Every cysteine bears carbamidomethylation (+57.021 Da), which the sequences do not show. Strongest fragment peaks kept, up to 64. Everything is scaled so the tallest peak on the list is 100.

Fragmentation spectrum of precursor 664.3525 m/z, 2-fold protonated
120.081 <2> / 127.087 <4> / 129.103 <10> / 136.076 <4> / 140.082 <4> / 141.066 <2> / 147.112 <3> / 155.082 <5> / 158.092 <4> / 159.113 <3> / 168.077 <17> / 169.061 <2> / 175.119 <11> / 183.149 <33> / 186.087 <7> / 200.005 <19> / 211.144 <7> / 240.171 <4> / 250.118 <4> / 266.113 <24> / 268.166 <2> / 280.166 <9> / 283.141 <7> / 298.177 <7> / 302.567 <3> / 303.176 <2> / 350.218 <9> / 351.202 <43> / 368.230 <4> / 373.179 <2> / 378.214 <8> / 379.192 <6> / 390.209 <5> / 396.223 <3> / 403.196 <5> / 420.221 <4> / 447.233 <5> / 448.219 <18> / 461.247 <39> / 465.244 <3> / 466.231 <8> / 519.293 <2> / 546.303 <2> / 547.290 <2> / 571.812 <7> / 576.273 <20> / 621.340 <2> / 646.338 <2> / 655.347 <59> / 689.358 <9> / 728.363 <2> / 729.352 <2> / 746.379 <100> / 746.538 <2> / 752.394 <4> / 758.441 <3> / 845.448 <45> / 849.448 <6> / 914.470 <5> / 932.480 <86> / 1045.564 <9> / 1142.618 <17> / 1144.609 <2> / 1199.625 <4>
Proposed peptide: QGPISVGIDASQR, probability 99%
Monoisotopic mass: 1326.6892 Da
Mass error: +1.0 ppm
Backbone bonds with an ion: 11 of 12
Observed mass: 1326.690 Da
What each peak is: 175.119: y1 +R, 303.176: y2 +Q, 390.209: y3 +S, 461.247: y4 +A, 576.273: y5 +D, 689.358: y6 +I, 746.379: y7 +G, 845.448: y8 +V, 932.480: y9 +S, 1045.564: y10 +I, 1142.618: y11 +P, 571.812: y11^2+, 186.087: b2 +QG, 283.141: b3 +P, 396.223: b4 +I, 373.179: y3-NH3, 728.363: y7-H2O, 729.352: y7-NH3, 914.470: y9-H2O, 168.077: b2-H2O, 169.061: b2-NH3, 266.113: b3-NH3, 378.214: b4-H2O, 465.244: b5-H2O, 466.231: b5-NH3, 621.340: b7-H2O, 849.448: b9-H2O, 158.092: a2, 368.230: a4, 655.347: precursor-H2O^2+, 127.087: internal-GP-CO, 155.082: internal-GP, 183.149: internal-PI-CO, 211.144: internal-PI, 268.166: internal-GPI, 280.166: internal-PIS-H2O, 298.177: internal-PIS

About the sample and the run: Source organism: Tenebrio molitor. Sample conditions: material: ovary; time: 1 days post-eclosion. The proteins were cleaved with trypsin. Data were collected with HCD fragmentation on Q Exactive HF.